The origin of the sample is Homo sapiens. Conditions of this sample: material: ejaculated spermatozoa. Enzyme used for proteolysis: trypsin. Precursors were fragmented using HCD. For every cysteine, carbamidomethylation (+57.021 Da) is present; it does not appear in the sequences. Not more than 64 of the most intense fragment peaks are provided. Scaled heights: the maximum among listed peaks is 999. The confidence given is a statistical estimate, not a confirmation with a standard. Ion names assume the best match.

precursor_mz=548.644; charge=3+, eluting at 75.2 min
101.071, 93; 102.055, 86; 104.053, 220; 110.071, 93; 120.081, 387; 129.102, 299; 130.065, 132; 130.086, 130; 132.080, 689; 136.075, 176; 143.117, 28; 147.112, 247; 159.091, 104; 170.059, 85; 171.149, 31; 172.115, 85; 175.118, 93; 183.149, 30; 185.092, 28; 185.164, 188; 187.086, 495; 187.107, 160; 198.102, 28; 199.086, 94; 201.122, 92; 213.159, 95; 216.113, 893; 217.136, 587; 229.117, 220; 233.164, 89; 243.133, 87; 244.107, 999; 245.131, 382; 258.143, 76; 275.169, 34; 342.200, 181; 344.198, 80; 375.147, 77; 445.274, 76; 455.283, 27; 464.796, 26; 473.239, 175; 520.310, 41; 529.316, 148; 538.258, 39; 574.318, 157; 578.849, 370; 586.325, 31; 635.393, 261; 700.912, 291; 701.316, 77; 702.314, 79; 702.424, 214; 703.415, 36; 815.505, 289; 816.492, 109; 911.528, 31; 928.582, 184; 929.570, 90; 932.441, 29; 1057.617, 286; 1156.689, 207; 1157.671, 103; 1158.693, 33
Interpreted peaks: 147.11 y1, 275.17 y2, 445.27 y4, 574.32 y5, 815.51 y7, 928.58 y8, 464.80 y8++, 1057.62 y9, 529.32 y9++, 1156.69 y10, 578.85 y10++, 635.39 y11++, 700.91 y12++, 244.11 b2, 375.15 b3, 129.10 y1-H2O, 130.09 y1-NH3, 258.14 y2-NH3, 520.31 y9-H2O++, 216.11 a2, 185.16 internal IV-CO, 201.12 internal VE-CO, 213.16 internal IV, 217.14 internal MI-CO, 229.12 internal VE, 243.13 internal EI, 245.13 internal MI, 342.20 internal IVE, 344.20 internal MIV, 455.28 internal IVEI, 473.24 internal MIVE, 101.07 imm Q, 102.06 imm E, 104.05 imm M, 159.09 imm W
Assignment: GWMIVEILKEGLQK - very high
Calculated mass: 1642.9116 Da; Intensity explained: 68%; Bond coverage: 10 of 13; Protein: Dynein axonemal intermediate chain 7 (DNAI7, Q6TDU7); Position in protein: 402-415; Neutral mass: 1642.910 Da; Order not shown by the fragments: G1-W2, L8-K9, G11-L12